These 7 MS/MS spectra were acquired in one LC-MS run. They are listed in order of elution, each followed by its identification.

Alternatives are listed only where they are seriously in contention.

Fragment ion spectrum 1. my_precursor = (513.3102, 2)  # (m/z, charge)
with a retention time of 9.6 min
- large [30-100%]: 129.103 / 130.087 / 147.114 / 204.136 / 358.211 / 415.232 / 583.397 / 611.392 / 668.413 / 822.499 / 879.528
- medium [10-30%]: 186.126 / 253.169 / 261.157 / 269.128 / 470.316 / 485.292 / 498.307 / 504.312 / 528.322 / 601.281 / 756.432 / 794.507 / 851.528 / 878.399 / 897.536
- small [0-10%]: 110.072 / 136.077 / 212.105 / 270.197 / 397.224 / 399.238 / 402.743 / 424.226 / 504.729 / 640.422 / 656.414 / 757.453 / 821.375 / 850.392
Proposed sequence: IREVIGPGGK
Confidence in the match: almost certain, 99%
Next best: none
Peak assignments: 147.114 -> y1 | 204.136 -> y2 | 261.157 -> y3 | 358.211 -> y4 | 415.232 -> y5 | 528.322 -> y6 | 756.432 -> y8 | 270.197 -> b2 | 399.238 -> b3 | 498.307 -> b4 | 611.392 -> b5 | 668.413 -> b6 | 129.103 -> y1-H2O | 130.087 -> y1-NH3 | 186.126 -> y2-H2O | 253.169 -> b2-NH3 | 402.743 -> b8-H2O++ | 583.397 -> a5 | 640.422 -> a6 | 504.312 -> parent-H2O++ | 212.105 -> internal-GPG | 269.128 -> internal-GPGG

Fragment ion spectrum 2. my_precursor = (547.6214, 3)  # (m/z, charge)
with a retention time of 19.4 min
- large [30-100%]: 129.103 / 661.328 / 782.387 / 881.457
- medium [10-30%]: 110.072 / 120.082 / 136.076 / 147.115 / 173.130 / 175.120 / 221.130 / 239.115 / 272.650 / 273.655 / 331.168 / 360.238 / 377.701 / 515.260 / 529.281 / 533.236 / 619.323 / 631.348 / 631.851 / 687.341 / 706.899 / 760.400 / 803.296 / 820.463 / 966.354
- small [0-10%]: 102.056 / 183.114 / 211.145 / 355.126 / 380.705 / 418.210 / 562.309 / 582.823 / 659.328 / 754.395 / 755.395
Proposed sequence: [-17.0265]-QVLTHGYVVDGEGRK
Confidence in the match: almost certain, 99%
Next best: none
Peak assignments: 147.115 -> y1 | 360.238 -> y3 | 273.655 -> y5++ | 661.328 -> y6 | 331.168 -> y6++ | 760.400 -> y7 | 380.705 -> y7++ | 659.328 -> y12++ | 562.309 -> b5 | 619.323 -> b6 | 782.387 -> b7 | 881.457 -> b8 | 129.103 -> y1-H2O | 529.281 -> y5-NH3 | 272.650 -> b5-H2O++ | 183.114 -> a2 | 754.395 -> a7 | 239.115 -> internal-TH | 102.056 -> Imm-E | 110.072 -> Imm-H | 136.076 -> Imm-Y

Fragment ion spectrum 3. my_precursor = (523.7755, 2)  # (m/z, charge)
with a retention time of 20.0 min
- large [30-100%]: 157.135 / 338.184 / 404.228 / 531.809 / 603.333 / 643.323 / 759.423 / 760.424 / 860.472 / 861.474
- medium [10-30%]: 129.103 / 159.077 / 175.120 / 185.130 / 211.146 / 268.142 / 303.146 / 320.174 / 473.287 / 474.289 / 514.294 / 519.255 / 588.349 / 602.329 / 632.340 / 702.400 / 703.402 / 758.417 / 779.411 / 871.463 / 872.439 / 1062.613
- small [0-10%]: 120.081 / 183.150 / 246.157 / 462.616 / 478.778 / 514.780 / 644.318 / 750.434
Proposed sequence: [-17.0265]-QRFLDTAGR
Confidence in the match: almost certain, 99%
Next best: none
Peak assignments: 175.120 -> y1 | 404.228 -> y4 | 519.255 -> y5 | 632.340 -> y6 | 779.411 -> y7 | 268.142 -> b2 | 643.323 -> b5 | 872.439 -> b8 | 120.081 -> Imm-F

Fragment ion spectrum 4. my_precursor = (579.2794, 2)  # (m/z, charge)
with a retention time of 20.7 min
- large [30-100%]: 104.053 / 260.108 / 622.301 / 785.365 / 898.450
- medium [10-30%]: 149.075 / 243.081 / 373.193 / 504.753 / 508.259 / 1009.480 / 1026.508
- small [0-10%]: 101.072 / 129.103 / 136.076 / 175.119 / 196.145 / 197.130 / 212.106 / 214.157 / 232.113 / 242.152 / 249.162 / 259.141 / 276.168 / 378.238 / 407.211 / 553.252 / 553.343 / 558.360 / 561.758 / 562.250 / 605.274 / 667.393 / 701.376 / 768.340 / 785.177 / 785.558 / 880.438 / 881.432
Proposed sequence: MQLYNTMTR
Confidence in the match: almost certain, 99%
Next best: none
Peak assignments: 175.119 -> y1 | 276.168 -> y2 | 407.211 -> y3 | 508.259 -> y4 | 622.301 -> y5 | 785.365 -> y6 | 898.450 -> y7 | 1026.508 -> y8 | 260.108 -> b2 | 373.193 -> b3 | 259.141 -> y2-NH3 | 605.274 -> y5-NH3 | 768.340 -> y6-NH3 | 880.438 -> y7-H2O | 1009.480 -> y8-NH3 | 504.753 -> y8-H2O++ | 243.081 -> b2-NH3 | 232.113 -> a2 | 214.157 -> internal-QL-CO | 242.152 -> internal-QL | 101.072 -> Imm-Q | 104.053 -> Imm-M | 136.076 -> Imm-Y

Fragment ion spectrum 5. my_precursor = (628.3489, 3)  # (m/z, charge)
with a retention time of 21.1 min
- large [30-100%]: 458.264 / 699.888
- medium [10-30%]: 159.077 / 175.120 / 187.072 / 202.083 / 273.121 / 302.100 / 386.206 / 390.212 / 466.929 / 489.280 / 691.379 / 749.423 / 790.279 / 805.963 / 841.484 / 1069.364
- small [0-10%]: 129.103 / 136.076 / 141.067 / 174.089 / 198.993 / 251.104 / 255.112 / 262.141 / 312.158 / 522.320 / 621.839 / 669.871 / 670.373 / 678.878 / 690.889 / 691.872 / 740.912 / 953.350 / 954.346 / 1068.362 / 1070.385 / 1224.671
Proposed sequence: NSALVPEEARPQIFRR
Confidence in the match: highly likely, 90%
Next best: none
Peak assignments: 175.120 -> y1 | 522.320 -> y8++ | 699.888 -> y11++ | 749.423 -> y12++ | 805.963 -> y13++ | 841.484 -> y14++ | 202.083 -> b2 | 273.121 -> b3 | 386.206 -> b4 | 690.889 -> y11-H2O++ | 691.379 -> y11-NH3++ | 740.912 -> y12-NH3++ | 255.112 -> b3-H2O | 174.089 -> a2 | 141.067 -> internal-SA-H2O | 159.077 -> internal-SA

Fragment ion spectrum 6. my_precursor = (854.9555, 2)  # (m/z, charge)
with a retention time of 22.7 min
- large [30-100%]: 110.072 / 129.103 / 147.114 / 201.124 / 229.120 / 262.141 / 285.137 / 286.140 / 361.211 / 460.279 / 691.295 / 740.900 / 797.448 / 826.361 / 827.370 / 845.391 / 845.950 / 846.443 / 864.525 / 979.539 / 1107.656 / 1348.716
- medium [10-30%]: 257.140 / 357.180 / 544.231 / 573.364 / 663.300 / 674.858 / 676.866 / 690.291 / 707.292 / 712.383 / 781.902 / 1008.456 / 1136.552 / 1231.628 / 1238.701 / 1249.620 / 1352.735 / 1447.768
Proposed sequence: DIGANMKDYKIVVDK
Confidence in the match: almost certain, 99%
Next best: none
Peak assignments: 147.114 -> y1 | 262.141 -> y2 | 361.211 -> y3 | 460.279 -> y4 | 573.364 -> y5 | 864.525 -> y7 | 979.539 -> y8 | 1107.656 -> y9 | 1238.701 -> y10 | 1352.735 -> y11 | 676.866 -> y11++ | 712.383 -> y12++ | 740.900 -> y13++ | 797.448 -> y14++ | 229.120 -> b2 | 286.140 -> b3 | 357.180 -> b4 | 845.391 -> b8 | 1008.456 -> b9 | 1136.552 -> b10 | 1249.620 -> b11 | 1348.716 -> b12 | 674.858 -> b12++ | 1447.768 -> b13 | 781.902 -> b14++ | 129.103 -> y1-H2O | 827.370 -> b8-H2O | 1231.628 -> b11-H2O | 201.124 -> a2 | 845.950 -> parent-H2O++ | 846.443 -> parent-NH3++

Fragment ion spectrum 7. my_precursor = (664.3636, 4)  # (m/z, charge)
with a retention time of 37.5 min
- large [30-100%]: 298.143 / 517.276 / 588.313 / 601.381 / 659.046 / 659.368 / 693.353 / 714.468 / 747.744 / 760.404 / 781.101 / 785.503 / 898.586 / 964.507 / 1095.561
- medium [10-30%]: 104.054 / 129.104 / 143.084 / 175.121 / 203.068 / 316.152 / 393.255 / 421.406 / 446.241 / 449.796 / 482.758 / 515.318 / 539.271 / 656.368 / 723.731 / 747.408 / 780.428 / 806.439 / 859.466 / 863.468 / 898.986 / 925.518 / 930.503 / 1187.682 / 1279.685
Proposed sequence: DSIVAAAEAKAAQIKEQAVTAAAAEAR
Confidence in the match: highly likely, 90%
Next best: none
Peak assignments: 175.121 -> y1 | 446.241 -> y4 | 517.276 -> y5 | 588.313 -> y6 | 760.404 -> y8 | 859.466 -> y9 | 930.503 -> y10 | 723.731 -> y22+++ | 747.408 -> y23+++ | 780.428 -> y24+++ | 203.068 -> b2 | 316.152 -> b3 | 298.143 -> b3-H2O | 747.744 -> y23+++ iso1
Likely also present: RGFFGQIGTMLALNALKR/3 at m/z 665.05, with 601.381 -> y5 | 693.353 -> b6 | 714.468 -> y6 | 785.503 -> y7 | 806.439 -> b7 | 898.586 -> y8 | 964.507 -> b9

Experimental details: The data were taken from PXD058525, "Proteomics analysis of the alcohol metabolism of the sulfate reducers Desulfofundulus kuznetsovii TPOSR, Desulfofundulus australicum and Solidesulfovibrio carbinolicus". The sample: material: cells; genotype: wild type; treatment: electron donor: ethanol; dose: 20 mM; medium: sulfate basal medium with cobalt and vitamin B12; time: mid-exponential phase. Enzyme: trypsin. Instrument: Orbitrap Exploris 480; fragmentation: HCD.